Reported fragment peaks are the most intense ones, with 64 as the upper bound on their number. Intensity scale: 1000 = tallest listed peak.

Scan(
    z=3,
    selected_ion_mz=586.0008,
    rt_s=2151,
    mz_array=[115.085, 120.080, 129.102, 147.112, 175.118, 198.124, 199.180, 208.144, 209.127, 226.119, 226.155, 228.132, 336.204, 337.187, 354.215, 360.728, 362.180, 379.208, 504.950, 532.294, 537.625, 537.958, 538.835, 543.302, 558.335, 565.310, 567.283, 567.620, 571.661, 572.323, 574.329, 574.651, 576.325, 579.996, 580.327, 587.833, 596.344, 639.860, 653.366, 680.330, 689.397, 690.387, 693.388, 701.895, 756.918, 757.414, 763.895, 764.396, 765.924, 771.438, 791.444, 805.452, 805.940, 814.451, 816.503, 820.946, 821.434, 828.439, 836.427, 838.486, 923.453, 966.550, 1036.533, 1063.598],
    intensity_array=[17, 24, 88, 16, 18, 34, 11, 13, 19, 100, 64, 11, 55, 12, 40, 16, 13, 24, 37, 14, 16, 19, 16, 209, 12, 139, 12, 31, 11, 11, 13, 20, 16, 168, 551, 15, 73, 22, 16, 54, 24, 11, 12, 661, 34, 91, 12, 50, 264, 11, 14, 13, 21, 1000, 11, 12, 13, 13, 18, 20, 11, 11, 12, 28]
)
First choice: KPQPIRLSGVDSVFGR
How sure: firm, 99%
Theoretical neutral mass: 1754.9792 Da
Mass error: +0.8 ppm
Bond coverage: 12 of 15
Order taken from the database: I5-R6, G9-V10, F14-G15
Ions assigned:
y1: 175.118
y3: 379.208
y5: 565.310
y6: 680.330
y8: 836.427
y9: 923.453
y10: 1036.533
y12++: 653.366
y13++: 701.895
y14++: 765.924
y15++: 814.451
y15+++: 543.302
b2: 226.155
b3: 354.215
b6++: 360.728
b10++: 538.835
b11++: 596.344
b12++: 639.860
b13++: 689.397
b15++: 791.444
y3-NH3: 362.180
y13-NH3++: 693.388
y14-H2O++: 756.918
y14-NH3++: 757.414
y15-H2O++: 805.452
y15-NH3++: 805.940
b2-H2O: 208.144
b2-NH3: 209.127
b3-H2O: 336.204
b3-NH3: 337.187
b7-NH3: 816.503
b11-NH3++: 587.833
precursor-H2O+++: 579.996
precursor-NH3+++: 580.327
internal-PQ-CO: 198.124
internal-PQ: 226.119
immonium F: 120.080

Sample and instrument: Experimental condition: run type: standard. The spectra were recorded with HCD fragmentation. The sample consists of synthetic peptides.